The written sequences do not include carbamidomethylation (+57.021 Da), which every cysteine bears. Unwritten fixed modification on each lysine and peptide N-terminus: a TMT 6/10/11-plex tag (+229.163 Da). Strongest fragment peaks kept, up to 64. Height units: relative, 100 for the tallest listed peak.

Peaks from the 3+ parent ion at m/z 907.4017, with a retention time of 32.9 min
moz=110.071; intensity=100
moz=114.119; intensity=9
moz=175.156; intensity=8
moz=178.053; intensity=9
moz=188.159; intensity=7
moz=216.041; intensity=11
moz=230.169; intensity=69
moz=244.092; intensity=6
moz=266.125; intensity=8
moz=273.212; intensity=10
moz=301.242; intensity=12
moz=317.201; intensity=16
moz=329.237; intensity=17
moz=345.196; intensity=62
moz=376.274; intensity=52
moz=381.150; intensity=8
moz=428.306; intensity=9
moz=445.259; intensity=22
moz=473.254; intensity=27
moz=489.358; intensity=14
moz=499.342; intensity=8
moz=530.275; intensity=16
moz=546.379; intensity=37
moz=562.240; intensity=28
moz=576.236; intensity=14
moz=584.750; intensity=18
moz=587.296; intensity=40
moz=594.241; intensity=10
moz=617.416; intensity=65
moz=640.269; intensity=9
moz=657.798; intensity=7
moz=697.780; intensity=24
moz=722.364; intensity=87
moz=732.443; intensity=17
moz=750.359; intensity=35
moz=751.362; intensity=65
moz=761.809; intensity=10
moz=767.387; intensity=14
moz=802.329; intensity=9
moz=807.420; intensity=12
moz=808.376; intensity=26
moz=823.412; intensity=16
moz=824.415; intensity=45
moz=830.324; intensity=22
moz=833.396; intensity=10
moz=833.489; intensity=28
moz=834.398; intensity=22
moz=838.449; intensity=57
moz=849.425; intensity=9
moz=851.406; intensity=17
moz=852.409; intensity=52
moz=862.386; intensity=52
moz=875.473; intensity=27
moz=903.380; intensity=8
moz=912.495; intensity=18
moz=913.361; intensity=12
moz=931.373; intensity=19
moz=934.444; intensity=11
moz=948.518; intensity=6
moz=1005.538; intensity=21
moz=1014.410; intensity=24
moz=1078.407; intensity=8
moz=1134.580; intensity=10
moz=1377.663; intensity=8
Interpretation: DQGGY(ph)TM(ox)HQDQEGDTDAGLK (90%); DQGGYT(ph)M(ox)HQDQEGDTDAGLK (5%)
Precursor mass error: -0.2 ppm
Intensity explained: 48%
Cleavages seen: 17 of 19
Protein: Microtubule-associated protein tau (MAPT, P10636)
Species: Homo sapiens
Measured neutral mass: 2719.183 Da
Residues the ladder does not order: H8-Q9, D10-Q11
Ions assigned, assuming the first:
moz=110.071; intensity=100; ion=imm H
moz=114.119; intensity=9; ion=n/a
moz=175.156; intensity=8; ion=n/a
moz=178.053; intensity=9; ion=n/a
moz=188.159; intensity=7; ion=n/a
moz=216.041; intensity=11; ion=imm Y(ph)
moz=230.169; intensity=69; ion=cleaved tag
moz=244.092; intensity=6; ion=DAG internal
moz=266.125; intensity=8; ion=n/a
moz=273.212; intensity=10; ion=n/a
moz=301.242; intensity=12; ion=n/a
moz=317.201; intensity=16; ion=a1
moz=329.237; intensity=17; ion=n/a
moz=345.196; intensity=62; ion=b1
moz=376.274; intensity=52; ion=y1
moz=381.150; intensity=8; ion=HQD internal
moz=428.306; intensity=9; ion=n/a
moz=445.259; intensity=22; ion=a2
moz=473.254; intensity=27; ion=b2
moz=489.358; intensity=14; ion=y2
moz=499.342; intensity=8; ion=n/a
moz=530.275; intensity=16; ion=b3
moz=546.379; intensity=37; ion=y3
moz=562.240; intensity=28; ion=n/a
moz=576.236; intensity=14; ion=n/a
moz=584.750; intensity=18; ion=n/a
moz=587.296; intensity=40; ion=b4
moz=594.241; intensity=10; ion=n/a
moz=617.416; intensity=65; ion=y4
moz=640.269; intensity=9; ion=n/a
moz=657.798; intensity=7; ion=n/a
moz=697.780; intensity=24; ion=n/a
moz=722.364; intensity=87; ion=n/a
moz=732.443; intensity=17; ion=y5
moz=750.359; intensity=35; ion=n/a
moz=751.362; intensity=65; ion=n/a
moz=761.809; intensity=10; ion=n/a
moz=767.387; intensity=14; ion=n/a
moz=802.329; intensity=9; ion=a5
moz=807.420; intensity=12; ion=n/a
moz=808.376; intensity=26; ion=n/a
moz=823.412; intensity=16; ion=n/a
moz=824.415; intensity=45; ion=n/a
moz=830.324; intensity=22; ion=b5
moz=833.396; intensity=10; ion=n/a
moz=833.489; intensity=28; ion=y6
moz=834.398; intensity=22; ion=n/a
moz=838.449; intensity=57; ion=n/a
moz=849.425; intensity=9; ion=n/a
moz=851.406; intensity=17; ion=n/a
moz=852.409; intensity=52; ion=n/a
moz=862.386; intensity=52; ion=n/a
moz=875.473; intensity=27; ion=n/a
moz=903.380; intensity=8; ion=a6
moz=912.495; intensity=18; ion=n/a
moz=913.361; intensity=12; ion=b6-H2O
moz=931.373; intensity=19; ion=b6
moz=934.444; intensity=11; ion=n/a
moz=948.518; intensity=6; ion=y7
moz=1005.538; intensity=21; ion=y8
moz=1014.410; intensity=24; ion=b7-CH4SO
moz=1078.407; intensity=8; ion=b7
moz=1134.580; intensity=10; ion=y9
moz=1377.663; intensity=8; ion=y11

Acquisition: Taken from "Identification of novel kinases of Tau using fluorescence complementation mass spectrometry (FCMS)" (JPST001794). Sampled organism(s): Homo sapiens. The study looks for new protein kinases that phosphorylate Tau, using fluorescence complementation mass spectrometry (FCMS) with Tau and kinase fluorescent fragment libraries. Candidate kinases were then tested by in vitro phosphorylation of Tau, with LC-MS/MS used to map the phosphosites. Sample details: treatment: in vitro phosphorylation by ZAP70. The protease here was trypsin.